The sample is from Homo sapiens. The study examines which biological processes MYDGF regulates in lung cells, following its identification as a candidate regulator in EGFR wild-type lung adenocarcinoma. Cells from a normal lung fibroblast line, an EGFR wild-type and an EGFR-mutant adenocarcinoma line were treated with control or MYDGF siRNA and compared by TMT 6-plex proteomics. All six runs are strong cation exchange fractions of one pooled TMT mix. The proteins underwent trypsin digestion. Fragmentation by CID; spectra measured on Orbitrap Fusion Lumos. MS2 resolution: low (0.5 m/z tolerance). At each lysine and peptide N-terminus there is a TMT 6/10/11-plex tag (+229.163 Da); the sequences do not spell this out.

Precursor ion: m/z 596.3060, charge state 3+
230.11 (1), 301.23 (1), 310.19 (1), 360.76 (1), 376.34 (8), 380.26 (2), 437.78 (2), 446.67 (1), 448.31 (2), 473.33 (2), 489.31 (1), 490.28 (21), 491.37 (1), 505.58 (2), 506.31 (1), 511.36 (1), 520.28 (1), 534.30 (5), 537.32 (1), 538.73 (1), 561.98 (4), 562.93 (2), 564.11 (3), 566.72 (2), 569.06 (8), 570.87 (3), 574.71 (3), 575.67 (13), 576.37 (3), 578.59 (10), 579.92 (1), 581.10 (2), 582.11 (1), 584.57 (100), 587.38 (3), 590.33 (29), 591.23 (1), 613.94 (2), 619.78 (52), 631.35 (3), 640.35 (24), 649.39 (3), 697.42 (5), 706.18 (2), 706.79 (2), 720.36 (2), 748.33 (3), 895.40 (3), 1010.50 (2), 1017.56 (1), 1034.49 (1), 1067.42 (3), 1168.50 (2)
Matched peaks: {"376.34": "y1 +K", "490.28": "y2 +N", "748.33": "b4", "895.40": "b5 +M(+15.99)", "1010.50": "b6 +D", "1067.42": "b7 +G", "534.30": "b7²⁺", "649.39": "b9²⁺ +TE", "437.78": "y6-H2O²⁺", "640.35": "b9-H2O²⁺", "697.42": "b10-H2O²⁺", "575.67": "b8-H2O²⁺ or y8-H2O²⁺", "584.57": "y8²⁺ or b8²⁺", "590.33": "p-H2O³⁺", "491.37": "y2+i"}
Peptide call: LM(+31.99)IEM(+15.99)DGTENK (85%); else other (15%)
Calculated mass: 1785.8894 Da
Error: +3.8 ppm
Bonds covered: 6 of 10
Protein match: Alpha-enolase (ENO1, P06733)
Location: 93-103
Precursor neutral mass: 1785.896 Da